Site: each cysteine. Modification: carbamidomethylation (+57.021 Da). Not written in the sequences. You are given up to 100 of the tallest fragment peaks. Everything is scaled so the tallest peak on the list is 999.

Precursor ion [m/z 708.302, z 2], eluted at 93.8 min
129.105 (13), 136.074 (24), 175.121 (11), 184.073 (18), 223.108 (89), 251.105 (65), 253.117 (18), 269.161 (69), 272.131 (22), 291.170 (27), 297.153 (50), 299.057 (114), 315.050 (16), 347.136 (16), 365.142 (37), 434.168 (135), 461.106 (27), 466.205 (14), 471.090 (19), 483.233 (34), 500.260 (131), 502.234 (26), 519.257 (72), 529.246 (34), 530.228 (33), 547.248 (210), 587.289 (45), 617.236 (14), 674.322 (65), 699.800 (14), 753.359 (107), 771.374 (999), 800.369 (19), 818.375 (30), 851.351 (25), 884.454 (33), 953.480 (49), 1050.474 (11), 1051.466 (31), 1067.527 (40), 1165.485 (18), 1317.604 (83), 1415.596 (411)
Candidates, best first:
1. SYNS[+79.9663]LPSSPNNR (0.99)
Molecular formula: C55H87N18O24P
Monoisotopic mass: 1414.5878 Da
Matched intensity: 79%
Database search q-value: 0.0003
Precursor neutral mass: 1414.589 Da
Stretches of unproven order: S1-Y2, P9-N11
Ion assignments: 175.121 = y1; 500.260 = y4; 587.289 = y5; 674.322 = y6; 771.374 = y7; 884.454 = y8; 1051.466 = y9; 1165.485 = y10; 251.105 = b2; 365.142 = b3; 272.131 = y2-17; 483.233 = y4-17; 753.359 = y7-18; 953.480 = y9-98; 1067.527 = y10-98; 347.136 = b3-18; 434.168 = b4-98; 547.248 = b5-98; 818.375 = b8-98; 223.108 = a2; 699.800 = precursor-17^2; 1415.596 = precursor; 136.074 = imm(Y)

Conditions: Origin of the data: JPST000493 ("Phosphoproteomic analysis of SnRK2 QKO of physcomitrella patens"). The peptides result from digestion with trypsin. What were the spectra measured on? TripleTOF 5600.